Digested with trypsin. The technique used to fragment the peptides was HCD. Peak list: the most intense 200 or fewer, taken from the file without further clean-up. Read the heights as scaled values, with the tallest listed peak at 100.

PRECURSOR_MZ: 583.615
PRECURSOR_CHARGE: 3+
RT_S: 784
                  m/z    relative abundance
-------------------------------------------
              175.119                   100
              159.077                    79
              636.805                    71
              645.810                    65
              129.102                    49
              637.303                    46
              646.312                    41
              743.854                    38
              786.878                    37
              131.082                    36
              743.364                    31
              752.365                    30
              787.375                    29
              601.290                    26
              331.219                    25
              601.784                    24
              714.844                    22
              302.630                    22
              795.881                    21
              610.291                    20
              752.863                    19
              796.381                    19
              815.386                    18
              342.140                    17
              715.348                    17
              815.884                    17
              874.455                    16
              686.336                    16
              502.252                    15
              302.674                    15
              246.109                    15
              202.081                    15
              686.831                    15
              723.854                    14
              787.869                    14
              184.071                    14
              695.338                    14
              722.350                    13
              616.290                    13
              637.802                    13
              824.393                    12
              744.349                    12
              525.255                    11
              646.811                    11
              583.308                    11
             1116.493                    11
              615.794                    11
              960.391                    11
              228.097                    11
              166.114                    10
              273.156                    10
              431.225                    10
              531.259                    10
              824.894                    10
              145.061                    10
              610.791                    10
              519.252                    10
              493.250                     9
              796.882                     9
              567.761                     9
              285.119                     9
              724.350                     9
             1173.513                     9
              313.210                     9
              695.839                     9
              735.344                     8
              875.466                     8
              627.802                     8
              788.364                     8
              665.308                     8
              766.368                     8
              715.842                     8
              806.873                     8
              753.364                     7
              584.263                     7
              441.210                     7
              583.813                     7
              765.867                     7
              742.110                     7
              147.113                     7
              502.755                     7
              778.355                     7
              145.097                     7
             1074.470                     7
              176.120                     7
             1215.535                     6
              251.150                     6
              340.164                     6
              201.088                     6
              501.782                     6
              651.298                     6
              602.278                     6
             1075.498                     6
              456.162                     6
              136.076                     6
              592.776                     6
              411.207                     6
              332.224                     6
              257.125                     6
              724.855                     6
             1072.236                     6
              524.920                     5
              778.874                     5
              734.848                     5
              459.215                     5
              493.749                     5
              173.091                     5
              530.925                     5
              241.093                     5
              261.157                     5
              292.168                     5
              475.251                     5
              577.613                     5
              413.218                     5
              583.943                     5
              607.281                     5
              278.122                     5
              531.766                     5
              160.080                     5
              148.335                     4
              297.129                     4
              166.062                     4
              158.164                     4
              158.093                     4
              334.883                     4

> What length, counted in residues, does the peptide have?
17 residues in total.

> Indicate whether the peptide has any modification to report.
No.

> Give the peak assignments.
a2 = 131.082; int GS = 145.061; y1-NH3 = 158.093; b2 = 159.077; b2 13C = 160.080; y2^2+ = 166.114; int EA-CO = 173.091; y1 = 175.119; int GSG-H2O = 184.071; int EA = 201.088; int GSG = 202.081; b3-H2O = 228.097; b3 = 246.109; b4-H2O = 285.119; y2-H2O = 313.210; y2 = 331.219; y2 13C = 332.224; b5-H2O = 342.140; a6 = 431.225; b6-H2O = 441.210; b6 = 459.215; y8-H2O^2+ = 493.250; y8-H2O^2+ 13C = 493.749; y8^2+ = 502.252; y8^2+ 13C = 502.755; y15^3+ = 530.925; y15^3+ 13C = 531.259; parent-H2O^3+ = 577.613; y10-H2O^2+ = 601.290; y10-NH3^2+ = 601.784; y10^2+ = 610.291; y10^2+ 13C = 610.791; y11-H2O^2+ = 636.805; y11-H2O^2+ 13C = 637.303; y11-H2O^2+ 13C2 = 637.802; y11^2+ = 645.810; y11^2+ 13C = 646.312; y11^2+ 13C2 = 646.811; y12-H2O^2+ = 686.336; y12-H2O^2+ 13C = 686.831; y12^2+ = 695.338; y12^2+ 13C = 695.839; y13-H2O^2+ = 714.844; y13-H2O^2+ 13C = 715.348; y13^2+ = 723.854; y13^2+ 13C = 724.350; y13^2+ 13C2 = 724.855; y14-H2O^2+ = 743.364; y14-NH3^2+ = 743.854; y14^2+ = 752.365; y14^2+ 13C = 752.863; y14^2+ 13C2 = 753.364; y15-H2O^2+ = 786.878; y15-H2O^2+ 13C = 787.375; y15^2+ = 795.881; y15^2+ 13C = 796.381; y15^2+ 13C2 = 796.882; y16-H2O^2+ = 815.386; y16-H2O^2+ 13C = 815.884; y16^2+ = 824.393; y16^2+ 13C = 824.894

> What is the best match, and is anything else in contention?
TGSGGVASESEANRDRR
Probability correct: 0.99